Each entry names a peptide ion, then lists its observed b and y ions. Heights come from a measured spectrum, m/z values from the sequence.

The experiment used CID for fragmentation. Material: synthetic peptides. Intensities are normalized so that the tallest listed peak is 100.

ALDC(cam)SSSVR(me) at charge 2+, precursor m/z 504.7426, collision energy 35
185.128	19 [b2]
189.135	7 [y1]
288.203	5 [y2]
300.155	13 [b3]
355.169	3 [y6^2]
375.235	12 [y3]
412.682	54 [y7^2]
460.186	13 [b4]
462.267	23 [y4]
469.224	13 [y8^2]
547.218	6 [b5]
549.299	38 [y5]
634.250	5 [b6]
709.330	29 [y6]
721.282	2 [b7]
820.351	4 [b8]
824.357	100 [y7]

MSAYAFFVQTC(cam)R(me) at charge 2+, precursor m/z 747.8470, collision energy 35
290.117	5 [b3]
349.165	12 [y2]
450.213	36 [y3]
453.180	8 [b4]
521.761	19 [y8^2]
524.217	14 [b5]
578.271	76 [y4]
603.292	7 [y9^2]
638.811	10 [y10^2]
671.286	27 [b6]
677.340	61 [y5]
682.327	6 [y11^2]
818.354	24 [b7]
824.408	79 [y6]
917.423	35 [b8]
971.477	100 [y7]
1042.514	46 [y8]
1045.481	21 [b9]
1146.529	9 [b10]
1205.577	11 [y9]
1276.614	3 [y10]
1306.559	4 [b11]
1363.646	2 [y11]

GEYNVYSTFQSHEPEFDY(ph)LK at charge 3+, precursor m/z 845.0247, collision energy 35
350.135	1 [b3]
447.686	2 [y6^2]
464.178	2 [b4]
496.212	1 [y7^2]
563.246	9 [b5]
629.263	2 [y9^2]
672.779	4 [y10^2]
726.309	3 [b6]
771.828	2 [b13^2]
810.343	7 [y12^2]
813.341	4 [b7]
820.355	1 [b14^2]
860.866	5 [y13^2]
904.382	29 [y14^2]
914.389	1 [b8]
985.914	100 [y15^2]
991.417	3 [y7]
1035.448	16 [y16^2]
1092.470	20 [y17^2]
1137.439	1 [b18^2]
1174.001	15 [y18^2]

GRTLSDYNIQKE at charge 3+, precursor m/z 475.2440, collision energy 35
148.060	1 [y1]
259.153	2 [y4^2]
276.155	6 [y2]
315.178	1 [b3]
316.174	3 [y5^2]
397.196	8 [b7^2]
397.706	6 [y6^2]
404.214	11 [y3]
428.262	2 [b4]
454.217	9 [b8^2]
455.219	100 [y7^2]
510.759	11 [b9^2]
515.294	2 [b5]
517.298	5 [y4]
574.788	11 [b10^2]
630.321	9 [b6]
631.341	8 [y5]
638.836	6 [b11^2]
793.384	2 [b7]
794.404	1 [y6]
907.427	2 [b8]

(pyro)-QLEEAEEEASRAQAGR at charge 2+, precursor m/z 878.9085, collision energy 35
303.178	1 [y3]
354.166	13 [b3]
408.725	27 [y8^2]
431.236	1 [y4]
473.247	32 [y9^2]
483.209	22 [b4]
502.273	2 [y5]
537.768	52 [y10^2]
554.246	22 [b5]
602.289	6 [y11^2]
637.808	100 [y12^2]
658.374	5 [y6]
683.288	14 [b6]
702.329	56 [y13^2]
727.823	3 [b13^2]
745.406	7 [y7]
763.342	1 [b14^2]
766.850	7 [y14^2]
812.331	7 [b7]
816.443	17 [y8]
823.392	1 [y15^2]
941.373	7 [b8]
945.486	9 [y9]
1012.411	4 [b9]
1074.529	3 [y10]
1099.443	2 [b10]
1203.571	2 [y11]
1582.698	20 [b15]

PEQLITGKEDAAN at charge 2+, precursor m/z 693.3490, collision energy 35
204.098	2 [y2]
227.103	10 [b2]
275.135	2 [y3]
355.161	37 [b3]
390.162	1 [y4]
468.245	44 [b4]
498.772	2 [b9^2]
516.272	1 [y10^2]
519.205	4 [y5]
556.285	9 [b10^2]
580.301	5 [y11^2]
581.329	75 [b5]
591.804	12 [b11^2]
627.322	30 [b12^2]
644.823	3 [y12^2]
647.299	11 [y6]
682.377	29 [b6]
704.321	40 [y7]
739.398	6 [b7]
805.369	100 [y8]
867.493	7 [b8]
918.453	43 [y9]
996.536	7 [b9]
1031.537	18 [y10]
1111.563	10 [b10]
1159.595	8 [y11]
1182.600	18 [b11]
1253.637	21 [b12]

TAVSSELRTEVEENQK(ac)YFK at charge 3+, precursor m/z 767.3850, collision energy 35
272.160	6 [b3]
294.181	9 [y2]
314.179	1 [y4^2]
359.193	3 [b4]
422.730	1 [b8^2]
435.229	1 [y6^2]
446.225	2 [b5]
457.245	18 [y3]
473.254	1 [b9^2]
499.751	6 [y7^2]
537.775	15 [b10^2]
564.272	6 [y8^2]
575.267	4 [b6]
587.309	13 [b11^2]
613.806	16 [y9^2]
627.350	15 [y4]
651.830	16 [b12^2]
678.328	2 [y10^2]
688.351	5 [b7]
716.352	22 [b13^2]
728.851	10 [y11^2]
755.409	30 [y5]
773.373	1 [b14^2]
806.902	10 [y12^2]
837.402	21 [b15^2]
844.452	8 [b8]
863.444	21 [y13^2]
869.452	20 [y6]
922.455	42 [b16^2]
927.965	15 [y14^2]
945.500	3 [b9]
971.481	31 [y15^2]
998.494	17 [y7]
1003.987	42 [b17^2]
1014.997	100 [y16^2]
1064.531	96 [y17^2]
1074.543	16 [b10]
1077.521	53 [b18^2]
1100.050	4 [y18^2]
1127.537	18 [y8]
1173.611	11 [b11]
1226.605	9 [y9]
1302.654	5 [b12]
1431.696	2 [b13]

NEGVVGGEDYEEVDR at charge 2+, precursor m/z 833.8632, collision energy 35
244.093	5 [b2]
290.146	3 [y2]
301.114	14 [b3]
389.214	4 [y3]
400.183	19 [b4]
499.251	11 [b5]
518.257	6 [y4]
527.720	1 [y8^2]
556.273	6 [b6]
584.741	1 [y10^2]
613.294	1 [b7]
634.276	7 [y11^2]
647.299	7 [y5]
683.810	1 [y12^2]
712.320	10 [y13^2]
742.337	4 [b8]
776.842	6 [y14^2]
810.363	8 [y6]
857.364	2 [b9]
925.390	14 [y7]
1020.427	3 [b10]
1054.432	7 [y8]
1111.454	28 [y9]
1149.469	4 [b11]
1168.475	100 [y10]
1267.544	76 [y11]
1278.512	3 [b12]
1366.612	4 [y12]
1377.580	3 [b13]
1423.634	8 [y13]
1492.607	3 [b14]

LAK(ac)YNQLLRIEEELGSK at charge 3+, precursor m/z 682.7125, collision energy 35
355.234	15 [b3]
404.250	2 [y4]
518.297	2 [b4]
530.785	11 [y9^2]
533.293	2 [y5]
571.838	4 [b9^2]
587.327	6 [y10^2]
628.380	2 [b10^2]
643.869	5 [y11^2]
662.336	5 [y6]
707.899	4 [y12^2]
764.920	21 [y13^2]
791.378	5 [y7]
821.944	2 [b13^2]
846.452	100 [y14^2]
873.483	1 [b7]
904.462	3 [y8]
931.505	72 [y15^2]
967.023	21 [y16^2]
986.567	1 [b8]